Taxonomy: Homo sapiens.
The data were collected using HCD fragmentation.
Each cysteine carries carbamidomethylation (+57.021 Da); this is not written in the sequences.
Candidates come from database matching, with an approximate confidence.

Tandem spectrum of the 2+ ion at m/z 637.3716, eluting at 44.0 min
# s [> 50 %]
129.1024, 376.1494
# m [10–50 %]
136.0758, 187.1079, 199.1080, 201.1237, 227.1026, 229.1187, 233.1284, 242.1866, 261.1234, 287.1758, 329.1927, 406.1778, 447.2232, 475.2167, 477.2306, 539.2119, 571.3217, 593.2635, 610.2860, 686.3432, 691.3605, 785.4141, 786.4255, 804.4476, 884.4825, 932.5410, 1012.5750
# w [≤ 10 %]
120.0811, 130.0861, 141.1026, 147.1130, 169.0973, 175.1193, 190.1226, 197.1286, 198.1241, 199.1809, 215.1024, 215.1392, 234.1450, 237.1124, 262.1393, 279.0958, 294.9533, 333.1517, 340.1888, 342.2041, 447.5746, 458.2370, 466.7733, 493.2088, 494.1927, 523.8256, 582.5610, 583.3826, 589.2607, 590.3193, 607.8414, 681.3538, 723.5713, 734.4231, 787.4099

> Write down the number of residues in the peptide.
Its length is 11 residues.

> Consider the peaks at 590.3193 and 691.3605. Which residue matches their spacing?
Difference 101.0412, in line with threonine (T) (residue mass 101.0477).

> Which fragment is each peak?
129.1024 y1-18; 804.4476 y7; 691.3605 y6; 477.2306 y4; 932.5410 y8; 147.1130 y1; 130.0861 y1-17; 590.3193 y5; 466.7733 y8^2+; 262.1393 y2

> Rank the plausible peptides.
KVNKITITNDK
Assignment confidence: good, 90%
Other possibilities: none in contention

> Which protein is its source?
Heat shock 70 kDa protein 1-like (HSPA1L, P34931), residues 499 to 509.

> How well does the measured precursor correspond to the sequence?
That is an error of -9.0 ppm, since the calculated m/z is 637.3774.

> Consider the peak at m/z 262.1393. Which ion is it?
Assignment for m/z 262.1393: y2, i.e. the last 2 residues (DK), charge 1+.

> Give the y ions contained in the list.
y1, y2, y4, y5, y6, y7 and y8.